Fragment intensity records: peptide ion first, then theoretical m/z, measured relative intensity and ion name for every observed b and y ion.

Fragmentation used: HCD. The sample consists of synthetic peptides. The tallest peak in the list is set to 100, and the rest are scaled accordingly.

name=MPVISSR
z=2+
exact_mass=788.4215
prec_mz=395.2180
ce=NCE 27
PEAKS
175.119  4 <y1> | 229.101  7 <b2>
262.151  3 <y2> | 281.171  1 <y5^2>
328.169  14 <b3> | 329.698  100 <y6^2>
349.183  23 <y3> | 441.253  1 <b4>
462.267  74 <y4> | 561.336  62 <y5>
658.388  95 <y6>

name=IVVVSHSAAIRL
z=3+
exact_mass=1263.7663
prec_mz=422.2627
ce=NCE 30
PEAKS
132.102  26 <y1> | 213.160  39 <b2>
288.203  7 <y2> | 384.230  53 <y7^2>
401.287  5 <y3> | 427.746  62 <y8^2>
472.324  13 <y4> | 477.280  47 <y9^2>
526.814  84 <y10^2> | 543.361  28 <y5>
576.348  41 <y11^2> | 630.393  100 <y6>
767.452  23 <y7> | 854.484  49 <y8>
953.553  12 <y9>

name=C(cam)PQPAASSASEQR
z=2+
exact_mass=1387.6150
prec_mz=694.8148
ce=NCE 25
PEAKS
175.119  2 <y1> | 258.091  14 <b2>
303.178  9 <y2> | 382.680  1 <y7^2>
386.149  70 <b3> | 418.199  1 <y8^2>
432.220  2 <y3> | 453.717  1 <y9^2>
483.202  2 <b4> | 502.244  12 <y10^2>
519.252  7 <y4> | 554.239  6 <b5>
566.273  26 <y11^2> | 590.289  5 <y5>
614.799  12 <y12^2> | 625.276  9 <b6>
677.321  12 <y6> | 712.308  3 <b7>
764.353  25 <y7> | 799.340  1 <b8>
835.390  13 <y8> | 870.377  1 <b9>
906.428  7 <y9> | 957.409  1 <b10>
1003.480  100 <y10> | 1086.452  3 <b11>
1131.539  9 <y11> | 1214.511  1 <b12>

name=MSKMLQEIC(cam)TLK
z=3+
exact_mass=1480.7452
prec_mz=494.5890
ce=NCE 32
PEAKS
147.113  37 <y1> | 219.080  8 <b2>
260.197  27 <y2> | 261.141  4 <y4^2>
296.153  3 <b5^2> | 317.683  6 <y5^2>
347.175  40 <b3> | 360.183  3 <b6^2>
361.245  31 <y3> | 424.704  4 <b7^2>
446.234  1 <y7^2> | 478.215  17 <b4>
521.275  100 <y4> | 591.299  11 <b5>
632.344  26 <y10^2> | 634.359  61 <y5>
675.860  80 <y11^2> | 719.358  8 <b6>
763.402  79 <y6> | 848.400  10 <b7>
891.460  35 <y7> | 961.485  1 <b8>
1004.544  41 <y8> | 1135.585  41 <y9>

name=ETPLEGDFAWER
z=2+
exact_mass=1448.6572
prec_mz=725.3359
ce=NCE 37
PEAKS
175.119  32 <y1> | 231.098  5 <b2>
304.162  8 <y2> | 441.234  1 <b4>
490.241  10 <y3> | 561.278  15 <y4>
610.291  3 <y10^2> | 708.346  72 <y5>
823.373  11 <y6> | 880.395  76 <y7>
1009.437  100 <y8> | 1122.521  50 <y9>
1219.574  26 <y10>

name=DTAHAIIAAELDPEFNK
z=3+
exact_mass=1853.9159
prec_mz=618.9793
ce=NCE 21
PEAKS
147.113  3 <y1> | 261.156  6 <y2>
317.663  29 <y5^2> | 361.695  4 <b7^2>
375.177  7 <y6^2> | 397.214  20 <b8^2>
408.224  5 <y3> | 431.719  14 <y7^2>
432.732  30 <b9^2> | 496.240  6 <y8^2>
497.254  57 <b10^2> | 531.759  11 <y9^2>
537.267  3 <y4> | 553.796  17 <b11^2>
567.277  3 <y10^2> | 609.299  20 <b6>
611.309  10 <b12^2> | 623.819  1 <y11^2>
634.320  100 <y5> | 722.383  31 <b7>
724.357  3 <b14^2> | 749.346  79 <y6>
793.420  46 <b8> | 797.891  1 <b15^2>
819.928  3 <y15^2> | 854.912  2 <b16^2>
862.430  44 <y7> | 864.457  39 <b9>
991.473  21 <y8> | 993.500  74 <b10>
1062.510  7 <y9> | 1106.584  3 <b11>
1133.547  3 <y10> | 1221.611  11 <b12>

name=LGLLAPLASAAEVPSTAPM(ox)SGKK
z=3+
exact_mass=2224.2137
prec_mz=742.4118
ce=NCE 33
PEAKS
147.113  19 <y1> | 171.113  16 <b2>
284.197  75 <b3> | 397.281  12 <b4>
468.318  11 <b5> | 510.263  28 <y10^2>
663.349  38 <y6> | 734.387  18 <y7>
774.390  9 <y16^2> | 835.434  13 <y8>
879.459  39 <y18^2> | 914.977  14 <y19^2>
922.466  10 <y9> | 971.519  7 <y20^2>
1019.519  100 <y10> | 1118.587  17 <y11>
1247.630  12 <y12> | 1318.667  11 <y13>
1389.704  5 <y14> | 1476.736  6 <y15>
1547.773  6 <y16>

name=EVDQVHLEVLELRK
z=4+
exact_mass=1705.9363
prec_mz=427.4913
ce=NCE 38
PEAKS
147.113  8 <y1> | 208.653  6 <y3^2>
229.118  3 <b2> | 253.169  8 <y6^3>
273.174  2 <y4^2> | 303.214  9 <y2>
329.716  11 <y5^2> | 379.250  3 <y6^2>
379.564  3 <y9^3> | 416.298  69 <y3>
443.771  1 <y7^2> | 500.314  3 <y8^2>
545.341  100 <y4> | 568.843  19 <y9^2>
618.377  3 <y10^2> | 658.425  59 <y5>
739.920  1 <y12^2> | 757.493  22 <y6>
821.415  10 <b7> | 886.536  26 <y7>
999.620  22 <y8> | 1136.679  3 <y9>

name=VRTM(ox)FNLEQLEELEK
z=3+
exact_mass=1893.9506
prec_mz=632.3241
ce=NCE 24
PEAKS
147.113  11 <y1> | 252.634  2 <b4^2>
256.177  6 <b2> | 276.155  9 <y2>
326.168  4 <b5^2> | 357.224  1 <b3>
380.708  8 <y6^2> | 383.189  46 <b6^2>
389.239  10 <y3> | 439.731  62 <b7^2>
444.737  14 <y7^2> | 504.253  56 <b8^2>
504.260  56 <b4> | 509.259  6 <y8^2>
518.282  17 <y4> | 565.801  9 <y9^2>
568.282  24 <b9^2> | 622.822  3 <y10^2>
624.824  14 <b10^2> | 647.325  66 <y5>
651.328  16 <b5> | 689.345  4 <b11^2>
696.356  1 <y11^2> | 753.867  6 <b12^2>
760.409  72 <y6> | 765.371  66 <b6>
810.409  3 <b13^2> | 874.930  2 <b14^2>
878.455  48 <b7> | 888.467  100 <y7>
898.448  1 <y14^2> | 1007.498  29 <b8>
1017.510  49 <y8> | 1130.594  10 <y9>
1135.556  12 <b9> | 1244.637  1 <y10>
1248.641  1 <b10>

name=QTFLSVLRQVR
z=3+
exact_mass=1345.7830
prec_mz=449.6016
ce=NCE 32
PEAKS
175.119  11 <y1> | 230.114  2 <b2>
274.187  1 <y2> | 279.677  1 <y4^2>
336.219  4 <y5^2> | 377.182  1 <b3>
385.753  11 <y6^2> | 402.246  4 <y3>
429.269  100 <y7^2> | 485.811  72 <y8^2>
558.347  1 <y4> | 559.346  73 <y9^2>
586.843  1 <b10^2> | 609.870  18 <y10^2>
671.431  1 <y5> | 857.532  1 <y7>
945.552  1 <b8> | 970.616  1 <y8>

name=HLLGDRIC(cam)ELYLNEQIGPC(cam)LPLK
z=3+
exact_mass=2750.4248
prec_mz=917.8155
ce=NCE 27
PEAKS
147.113  11 <y1> | 251.150  56 <b2>
260.197  4 <y2> | 357.250  57 <y3>
364.234  5 <b3> | 392.723  4 <y7^2>
470.334  6 <y4> | 513.294  4 <y9^2>
536.283  6 <b5> | 547.774  16 <b9^2>
604.316  48 <b10^2> | 685.848  64 <b11^2>
727.417  34 <y6> | 742.390  34 <b12^2>
784.439  100 <y7> | 799.411  30 <b13^2>
805.468  5 <b7> | 863.933  45 <b14^2>
897.523  33 <y8> | 927.962  60 <b15^2>
965.499  4 <b8> | 984.504  33 <b16^2>
1013.015  12 <b17^2> | 1025.581  18 <y9>
1141.556  7 <b19^2> | 1154.624  18 <y10>
1194.606  11 <y20^2> | 1198.099  11 <b20^2>
1207.625  14 <b10> | 1251.148  36 <y21^2>
1268.667  25 <y11> | 1307.690  13 <y22^2>
1370.688  13 <b11> | 1381.751  12 <y12>
1483.773  12 <b12>

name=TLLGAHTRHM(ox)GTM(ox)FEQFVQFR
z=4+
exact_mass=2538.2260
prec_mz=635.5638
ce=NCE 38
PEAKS
175.119  55 <y1> | 215.139  95 <b2>
322.187  31 <y2> | 328.223  4 <b3>
450.246  84 <y3> | 549.314  96 <y4>
567.795  5 <b10^2> | 596.306  6 <b11^2>
646.830  17 <b12^2> | 696.383  100 <y5>
720.348  28 <b13^2> | 793.882  10 <b14^2>
824.441  71 <y6> | 858.403  16 <b15^2>
922.433  8 <b16^2> | 953.484  10 <y7>
987.548  5 <b9> | 1100.552  6 <y8>